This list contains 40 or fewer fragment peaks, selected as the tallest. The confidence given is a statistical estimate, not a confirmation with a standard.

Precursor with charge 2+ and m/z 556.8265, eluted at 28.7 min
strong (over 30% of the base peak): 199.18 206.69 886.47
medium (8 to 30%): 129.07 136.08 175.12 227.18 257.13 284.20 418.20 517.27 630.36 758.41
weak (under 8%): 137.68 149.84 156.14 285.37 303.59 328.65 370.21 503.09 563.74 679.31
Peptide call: LIGAQIVGGER - 0.99
Modifications: none
Molecular formula: C48H85N15O15
Mass error: +3.1 ppm
Explained intensity: 78%
Source protein: NADH oxidase (PF1532, Q8U0Q3)
Neutral mass: 1111.638 Da
Residues the ladder does not order: G8-E10
Assigned peaks: int. GA = 129.07, y1 = 175.12, a2 = 199.18, b2 = 227.18, int. GAQ = 257.13, b3 = 284.20, int. IGAQ = 370.21, y4 = 418.20, y5 = 517.27, y6 = 630.36, y7 = 758.41, y9 = 886.47

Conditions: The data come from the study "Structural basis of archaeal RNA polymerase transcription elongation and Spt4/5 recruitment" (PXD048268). This sample is of Pyrococcus furiosus origin. Conditions of this sample: material: His-tag affinity eluate from cell lysate; genotype: His-tagged rpoD (RNA polymerase subunit D); treatment: pulldown bait: His-tagged RNA polymerase; time: 12 hours growth; medium: half-strength SME with yeast extract, peptone, pyruvate; setting: 95 °C, anaerobic. Protein cleavage by trypsin. Source instrument: Q Exactive HF.